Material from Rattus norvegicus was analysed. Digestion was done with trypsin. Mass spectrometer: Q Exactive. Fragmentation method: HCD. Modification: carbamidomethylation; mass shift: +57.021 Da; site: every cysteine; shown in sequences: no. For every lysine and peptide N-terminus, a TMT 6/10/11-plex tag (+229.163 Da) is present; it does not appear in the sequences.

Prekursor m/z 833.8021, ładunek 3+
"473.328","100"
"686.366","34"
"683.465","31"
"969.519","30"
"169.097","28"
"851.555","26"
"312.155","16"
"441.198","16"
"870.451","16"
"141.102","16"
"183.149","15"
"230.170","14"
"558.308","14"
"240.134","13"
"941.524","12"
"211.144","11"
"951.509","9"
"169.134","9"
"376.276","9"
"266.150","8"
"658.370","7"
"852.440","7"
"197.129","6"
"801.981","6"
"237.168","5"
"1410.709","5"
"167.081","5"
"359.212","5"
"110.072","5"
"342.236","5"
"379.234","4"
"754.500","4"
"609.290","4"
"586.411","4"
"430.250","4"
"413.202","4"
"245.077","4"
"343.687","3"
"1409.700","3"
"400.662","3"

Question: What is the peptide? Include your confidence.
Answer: EAQQPSVPVDEPAAPAPLPK [0.99]

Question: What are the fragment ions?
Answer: 473.328 = y(2); 686.366 = b(4); 683.465 = y(4); 969.519 = b(7); 169.097 = internal PA; 851.555 = y(6); 312.155 = internal PVD; 441.198 = internal PVDE; 870.451 = b(6); 141.102 = internal PA-CO; 183.149 = internal PL-CO; 230.170 = intact tag; 558.308 = b(3); 240.134 = internal PAA; 941.524 = a(7); 211.144 = internal PL; 951.509 = b(7)-H2O; 169.134 = internal VP-CO; 376.276 = y(1); 266.150 = internal PAP; 658.370 = a(4); 852.440 = b(6)-H2O; 197.129 = internal VP; 237.168 = y(2)²⁺; 1410.709 = b(11)+i; 359.212 = b(1); 342.236 = y(4)²⁺; 379.234 = internal PAPL; 754.500 = y(5); 609.290 = internal PVDEPA; 586.411 = y(3); 430.250 = b(2); 245.077 = internal DE; 1409.700 = b(11)

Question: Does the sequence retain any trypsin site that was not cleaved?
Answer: Zero.